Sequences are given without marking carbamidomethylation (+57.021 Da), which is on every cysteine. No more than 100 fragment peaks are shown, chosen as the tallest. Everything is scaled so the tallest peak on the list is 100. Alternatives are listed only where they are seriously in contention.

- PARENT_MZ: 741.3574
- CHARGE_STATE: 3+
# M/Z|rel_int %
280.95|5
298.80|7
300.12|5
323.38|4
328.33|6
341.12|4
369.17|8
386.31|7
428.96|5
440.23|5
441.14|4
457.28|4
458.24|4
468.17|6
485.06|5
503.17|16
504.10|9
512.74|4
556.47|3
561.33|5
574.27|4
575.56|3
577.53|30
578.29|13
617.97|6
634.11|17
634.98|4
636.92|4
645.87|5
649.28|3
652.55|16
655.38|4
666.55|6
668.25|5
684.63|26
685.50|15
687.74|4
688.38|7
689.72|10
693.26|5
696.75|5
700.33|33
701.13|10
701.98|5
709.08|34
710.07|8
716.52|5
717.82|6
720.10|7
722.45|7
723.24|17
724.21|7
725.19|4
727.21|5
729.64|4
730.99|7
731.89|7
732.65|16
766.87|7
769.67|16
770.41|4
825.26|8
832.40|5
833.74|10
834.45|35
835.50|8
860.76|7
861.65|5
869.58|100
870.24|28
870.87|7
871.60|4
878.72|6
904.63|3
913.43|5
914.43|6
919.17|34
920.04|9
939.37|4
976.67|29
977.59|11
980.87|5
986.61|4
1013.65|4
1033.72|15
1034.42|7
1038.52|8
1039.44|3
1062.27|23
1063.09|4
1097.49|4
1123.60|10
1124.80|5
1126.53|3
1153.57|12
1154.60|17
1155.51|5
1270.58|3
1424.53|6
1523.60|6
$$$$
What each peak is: y(6) (700.33); y(8) (913.43); y(12)²⁺ (652.55); y(14)²⁺ (769.67); y(15)²⁺ (833.74); y(16)²⁺ (869.58); y(17)²⁺ (919.17); y(19)²⁺ (1033.72); y(19)³⁺ (689.72); y(20)²⁺ (1062.27); b(4) (386.31); b(20)²⁺ (1038.52); b(4)-NH3 (369.17); y(18)²⁺ or b(10) (976.67); y(6) isotope (701.13)
Candidate: VGNDVAEYAGSFVNVPHTAM(+15.99)K (firm, 99%)
Formula: C97H148N26O32S
Theoretical neutral mass: 2221.0474 Da
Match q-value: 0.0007
Species: Ceratopteris richardii

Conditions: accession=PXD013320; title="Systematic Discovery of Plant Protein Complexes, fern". Organism(s): Ceratopteris richardii. The sample: run type: fraction series; material: frond extract; extract: native extract, size exclusion chromatography. The protease used was trypsin. MS instrument: Orbitrap Fusion. Fragment masses are of low resolution, good to about 0.5 m/z.